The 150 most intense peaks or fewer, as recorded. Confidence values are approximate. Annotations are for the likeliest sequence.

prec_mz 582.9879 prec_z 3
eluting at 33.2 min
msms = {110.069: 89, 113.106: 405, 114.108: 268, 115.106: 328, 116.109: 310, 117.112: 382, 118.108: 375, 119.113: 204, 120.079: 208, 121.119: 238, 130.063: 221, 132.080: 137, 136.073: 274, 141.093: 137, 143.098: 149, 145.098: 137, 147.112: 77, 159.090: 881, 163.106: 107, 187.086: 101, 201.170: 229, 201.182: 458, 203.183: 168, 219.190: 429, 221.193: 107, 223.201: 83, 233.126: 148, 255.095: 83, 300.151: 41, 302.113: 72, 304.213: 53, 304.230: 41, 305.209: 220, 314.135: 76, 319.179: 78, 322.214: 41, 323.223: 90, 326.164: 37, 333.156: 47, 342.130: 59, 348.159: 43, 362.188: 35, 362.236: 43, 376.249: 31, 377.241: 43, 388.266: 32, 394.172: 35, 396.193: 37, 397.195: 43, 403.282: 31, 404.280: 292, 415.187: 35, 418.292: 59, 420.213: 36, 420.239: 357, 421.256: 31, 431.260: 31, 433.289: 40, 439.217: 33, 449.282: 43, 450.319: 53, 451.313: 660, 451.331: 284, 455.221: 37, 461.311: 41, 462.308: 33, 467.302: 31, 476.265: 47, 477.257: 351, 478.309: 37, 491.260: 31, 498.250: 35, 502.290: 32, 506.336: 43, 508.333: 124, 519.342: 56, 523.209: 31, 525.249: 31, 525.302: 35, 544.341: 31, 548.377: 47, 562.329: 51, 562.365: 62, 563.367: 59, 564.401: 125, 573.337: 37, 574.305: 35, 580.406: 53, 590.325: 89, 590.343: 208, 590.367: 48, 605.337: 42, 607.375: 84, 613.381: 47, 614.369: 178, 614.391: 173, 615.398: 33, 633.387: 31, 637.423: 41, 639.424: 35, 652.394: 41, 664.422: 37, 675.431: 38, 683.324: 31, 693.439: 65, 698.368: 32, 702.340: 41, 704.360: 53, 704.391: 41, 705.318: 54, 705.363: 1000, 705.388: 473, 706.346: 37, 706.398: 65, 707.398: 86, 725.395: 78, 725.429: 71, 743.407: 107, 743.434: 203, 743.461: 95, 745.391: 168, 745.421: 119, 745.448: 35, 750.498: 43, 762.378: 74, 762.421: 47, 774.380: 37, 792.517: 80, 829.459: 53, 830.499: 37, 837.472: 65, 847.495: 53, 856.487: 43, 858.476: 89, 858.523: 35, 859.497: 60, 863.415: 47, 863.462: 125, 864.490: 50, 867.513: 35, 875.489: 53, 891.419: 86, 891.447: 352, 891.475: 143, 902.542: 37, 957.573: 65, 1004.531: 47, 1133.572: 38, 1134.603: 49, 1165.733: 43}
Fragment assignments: 451.31 is y1, 614.39 is y2, 743.43 is y3, 420.24 is b1, 477.26 is b2, 590.34 is b3, 705.36 is b4, 891.45 is b5, 1004.53 is b6, 1133.57 is b7, 136.07 is immonium Y, 159.09 is immonium W, 305.21 is intact tag, 113.11 is reporter ion, 114.11 is reporter ion, 115.11 is reporter ion, 116.11 is reporter ion, 117.11 is reporter ion, 118.11 is reporter ion, 119.11 is reporter ion, 121.12 is reporter ion, 615.40 is y2 iso1
Proposed sequence: (itraq8)-DGIDWIEYK(itraq8) (prob. 99%)
Elemental formula: C67[13C]14H123N17[15N]2O23
Theoretical neutral mass: 1745.9450 Da
Backbone bonds with an ion: 8 of 8
Species: Arachis hypogaea
Order not shown by the fragments: none

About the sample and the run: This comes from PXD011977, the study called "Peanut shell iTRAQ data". The sample is from Arachis hypogaea. Sample details: run type: fraction series; material: shell; extract: high-pH reversed-phase peptide fraction; itraq channels: mixed treatment conditions. Proteins were digested with trypsin. MS/MS acquired on TripleTOF 5600.